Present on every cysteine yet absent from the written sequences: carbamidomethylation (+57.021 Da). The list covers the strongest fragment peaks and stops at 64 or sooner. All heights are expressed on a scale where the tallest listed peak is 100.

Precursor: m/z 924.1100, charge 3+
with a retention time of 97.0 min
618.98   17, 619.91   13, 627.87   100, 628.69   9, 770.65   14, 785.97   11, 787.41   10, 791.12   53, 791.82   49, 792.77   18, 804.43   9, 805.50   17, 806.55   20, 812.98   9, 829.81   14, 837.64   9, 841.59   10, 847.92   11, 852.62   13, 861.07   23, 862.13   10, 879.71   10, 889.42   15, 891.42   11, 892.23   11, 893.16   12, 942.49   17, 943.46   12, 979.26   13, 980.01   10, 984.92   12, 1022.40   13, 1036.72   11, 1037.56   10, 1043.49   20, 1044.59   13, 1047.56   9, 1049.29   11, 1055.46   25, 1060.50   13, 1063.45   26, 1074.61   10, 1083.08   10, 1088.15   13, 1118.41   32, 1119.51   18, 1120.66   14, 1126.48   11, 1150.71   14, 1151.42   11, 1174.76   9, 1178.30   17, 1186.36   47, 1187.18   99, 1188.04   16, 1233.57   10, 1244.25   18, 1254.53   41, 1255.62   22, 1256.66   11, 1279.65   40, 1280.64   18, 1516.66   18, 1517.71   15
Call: VLADPSDDTK[+8.0142]GFFDPNTHENLTYR[+10.0083], probability 0.99
PTMs: a heavy SILAC label on K10 and a heavy SILAC label on R24
Chemical formula: C109[13C]12H178N26[15N]6O42
Mass error: +2.9 ppm
Matched intensity: 34%
Cleavages seen: 8 of 23
From protein: Plectin (PLEC, Q15149)
Residues: 3638-3661
Species: Homo sapiens
Observed mass: 2769.308 Da
Order not fixed by the main ion series: V1-L2, P5-K10, G11-F12, F13-N16, E19-R24
Marked peaks: b12(2+) (627.87), y20(3+) (791.82), y6 (805.50), y14(2+) (861.07), y7 (942.49), y7 M+1 (943.46), y8 (1043.49), y8 M+1 (1044.59), y20(2+) (1186.36), y21(2+) (1244.25), y10 or b12 (1254.53), y22(2+) (1279.65), y12 or b14 (1516.66)

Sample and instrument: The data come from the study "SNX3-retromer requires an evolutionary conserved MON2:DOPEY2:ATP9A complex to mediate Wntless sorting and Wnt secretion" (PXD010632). This one is from Homo sapiens. Digest: trypsin. Acquisition details: instrument LTQ Orbitrap Velos, fragmentation CID. Fragment masses are of low resolution, good to about 0.5 m/z.